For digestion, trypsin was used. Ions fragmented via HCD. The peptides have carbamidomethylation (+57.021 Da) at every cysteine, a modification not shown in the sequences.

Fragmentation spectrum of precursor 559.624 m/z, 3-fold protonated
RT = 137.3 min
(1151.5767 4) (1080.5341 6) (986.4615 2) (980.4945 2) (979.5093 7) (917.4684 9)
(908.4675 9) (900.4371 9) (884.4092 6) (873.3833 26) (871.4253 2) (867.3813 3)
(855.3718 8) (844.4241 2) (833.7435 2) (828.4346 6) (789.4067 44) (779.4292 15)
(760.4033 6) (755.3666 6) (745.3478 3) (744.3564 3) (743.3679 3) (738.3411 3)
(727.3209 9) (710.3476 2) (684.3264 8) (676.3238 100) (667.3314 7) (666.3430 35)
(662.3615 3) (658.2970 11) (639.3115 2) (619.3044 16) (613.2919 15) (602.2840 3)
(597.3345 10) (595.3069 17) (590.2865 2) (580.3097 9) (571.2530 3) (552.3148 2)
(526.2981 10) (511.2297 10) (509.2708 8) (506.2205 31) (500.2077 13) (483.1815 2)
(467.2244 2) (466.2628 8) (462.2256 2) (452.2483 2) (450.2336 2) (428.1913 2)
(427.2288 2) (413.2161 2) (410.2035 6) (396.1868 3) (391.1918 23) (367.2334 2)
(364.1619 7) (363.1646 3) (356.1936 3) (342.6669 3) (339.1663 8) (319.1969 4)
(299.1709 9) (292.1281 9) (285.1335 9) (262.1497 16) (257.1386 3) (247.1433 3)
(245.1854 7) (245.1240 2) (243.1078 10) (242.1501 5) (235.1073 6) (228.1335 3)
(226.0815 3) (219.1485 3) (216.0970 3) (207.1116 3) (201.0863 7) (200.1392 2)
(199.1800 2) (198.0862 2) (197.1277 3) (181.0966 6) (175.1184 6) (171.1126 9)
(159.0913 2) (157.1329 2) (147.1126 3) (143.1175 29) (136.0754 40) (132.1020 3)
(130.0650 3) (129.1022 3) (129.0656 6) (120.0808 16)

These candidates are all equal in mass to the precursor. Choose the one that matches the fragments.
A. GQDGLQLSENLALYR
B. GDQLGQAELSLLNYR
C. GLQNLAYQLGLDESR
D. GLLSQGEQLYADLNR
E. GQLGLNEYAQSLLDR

The answer is C. b and y ion matches: 1 for A, 1 for B, 16 for C, 2 for D and 3 for E.

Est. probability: 99%
Annotation: 175.1184: y1, 262.1497: y2, 391.1918: y3, 506.2205: y4, 619.3044: y5, 676.3238: y6, 789.4067: y7, 917.4684: y8, 1080.5341: y9, 1151.5767: y10, 171.1126: b2, 299.1709: b3, 413.2161: b4, 526.2981: b5, 597.3345: b6, 760.4033: b7, 245.1240: y2-NH3, 602.2840: y5-NH3, 900.4371: y8-NH3, 450.2336: y8-H2O^2, 396.1868: b4-NH3, 509.2708: b5-NH3, 580.3097: b6-NH3, 743.3679: b7-NH3, 871.4253: b8-NH3, 143.1175: a2, 200.1392: int. NL-CO, 207.1116: int. AY-CO, 228.1335: int. NL, 235.1073: int. AY, 242.1501: int. LQ, 243.1078: int. QN, 292.1281: int. YQ, 356.1936: int. LQN, 363.1646: int. AYQ, 427.2288: int. QNLA, 136.0754: imm. Y